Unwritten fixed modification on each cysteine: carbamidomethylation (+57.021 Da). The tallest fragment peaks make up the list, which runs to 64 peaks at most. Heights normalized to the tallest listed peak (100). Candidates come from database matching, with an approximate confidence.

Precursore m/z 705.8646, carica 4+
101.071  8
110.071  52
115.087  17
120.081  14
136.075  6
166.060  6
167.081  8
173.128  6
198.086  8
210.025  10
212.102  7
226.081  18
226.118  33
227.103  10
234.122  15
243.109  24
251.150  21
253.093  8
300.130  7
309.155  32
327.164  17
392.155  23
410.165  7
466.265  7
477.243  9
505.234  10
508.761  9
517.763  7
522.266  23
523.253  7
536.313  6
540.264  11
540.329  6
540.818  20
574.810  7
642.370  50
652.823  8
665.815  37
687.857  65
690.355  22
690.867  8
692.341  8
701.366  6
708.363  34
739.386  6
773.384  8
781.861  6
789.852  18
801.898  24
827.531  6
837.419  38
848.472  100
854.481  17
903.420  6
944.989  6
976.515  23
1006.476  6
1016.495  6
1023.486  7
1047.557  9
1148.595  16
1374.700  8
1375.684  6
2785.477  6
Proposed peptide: QNPSLPAPQTLAGGNPETAQPHAGTLPR (90%)
PTMs: none
Formula: C121H194N38O40
Monoisotopic mass: 2819.4315 Da
Share of listed intensity explained: 62%
Neutral mass: 2819.429 Da
Assignments:
101.071  8 <a1>
110.071  52 <H immonium>
115.087  17 <?>
120.081  14 <?>
136.075  6 <?>
166.060  6 <?>
167.081  8 <?>
173.128  6 <?>
198.086  8 <?>
210.025  10 <?>
212.102  7 <int. NP>
226.081  18 <b2-NH3>
226.118  33 <int. PQ>
227.103  10 <int. PE>
234.122  15 <?>
243.109  24 <b2>
251.150  21 <y7^3>
253.093  8 <?>
300.130  7 <int. AGGN>
309.155  32 <int. PQT-H2O>
327.164  17 <int. PQT>
392.155  23 <?>
410.165  7 <b4-NH3>
466.265  7 <int. PSLPA>
477.243  9 <?>
505.234  10 <?>
508.761  9 <?>
517.763  7 <?>
522.266  23 <b5-H2O>
523.253  7 <b5-NH3>
536.313  6 <?>
540.264  11 <b5>
540.329  6 <?>
540.818  20 <?>
574.810  7 <y11^2>
642.370  50 <?>
652.823  8 <?>
665.815  37 <?>
687.857  65 <y13^2>
690.355  22 <b7-H2O>
690.867  8 <?>
692.341  8 <?>
701.366  6 <parent-H2O^4>
708.363  34 <b7>
739.386  6 <?>
773.384  8 <y15^2>
781.861  6 <?>
789.852  18 <?>
801.898  24 <y16^2>
827.531  6 <?>
837.419  38 <y17^2>
848.472  100 <y8>
854.481  17 <?>
903.420  6 <?>
944.989  6 <?>
976.515  23 <y9>
1006.476  6 <?>
1016.495  6 <b10-H2O>
1023.486  7 <?>
1047.557  9 <y10>
1148.595  16 <y11>
1374.700  8 <y13>
1375.684  6 <?>
2785.477  6 <?>

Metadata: Sampled organism(s): Homo sapiens. The sample: material: cultured cells; method: SILAC triplex (light, medium, heavy), Q Exactive HCD DDA; mixed cell types: embryonic stem cells, embryonic stem cell-derived MSC, bone marrow-derived MSC; extract: cytosolic protein fraction; fraction: 7. Cleavage enzyme: trypsin. These are HCD spectra.